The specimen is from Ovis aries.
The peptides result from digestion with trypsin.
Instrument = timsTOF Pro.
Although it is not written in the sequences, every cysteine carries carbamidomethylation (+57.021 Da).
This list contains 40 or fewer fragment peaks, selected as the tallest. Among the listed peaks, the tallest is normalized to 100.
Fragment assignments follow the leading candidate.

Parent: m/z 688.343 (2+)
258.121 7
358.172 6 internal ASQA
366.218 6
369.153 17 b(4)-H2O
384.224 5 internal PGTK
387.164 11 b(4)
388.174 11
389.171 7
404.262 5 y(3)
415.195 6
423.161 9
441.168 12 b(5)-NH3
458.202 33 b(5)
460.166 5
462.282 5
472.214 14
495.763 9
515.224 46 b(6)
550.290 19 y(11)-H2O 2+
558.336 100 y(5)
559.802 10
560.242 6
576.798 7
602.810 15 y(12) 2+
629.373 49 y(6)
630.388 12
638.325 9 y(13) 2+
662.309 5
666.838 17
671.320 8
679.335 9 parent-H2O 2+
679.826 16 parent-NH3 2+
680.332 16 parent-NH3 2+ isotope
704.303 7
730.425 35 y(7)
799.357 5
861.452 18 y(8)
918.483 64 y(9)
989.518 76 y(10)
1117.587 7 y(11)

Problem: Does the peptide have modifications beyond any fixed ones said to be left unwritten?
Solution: Yes, this peptide carries carbamylation on the N-terminus.

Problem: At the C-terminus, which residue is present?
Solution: The residue is arginine (R).

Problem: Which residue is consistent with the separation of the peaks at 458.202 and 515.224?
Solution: It works out to 57.022, which fits glycine (G) (residue mass 57.021).

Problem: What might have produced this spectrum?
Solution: (carb)-GASQAGMTAPGTKR
Conf.: 0.90

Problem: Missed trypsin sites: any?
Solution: The chain stayed uncut after K13, which makes 1.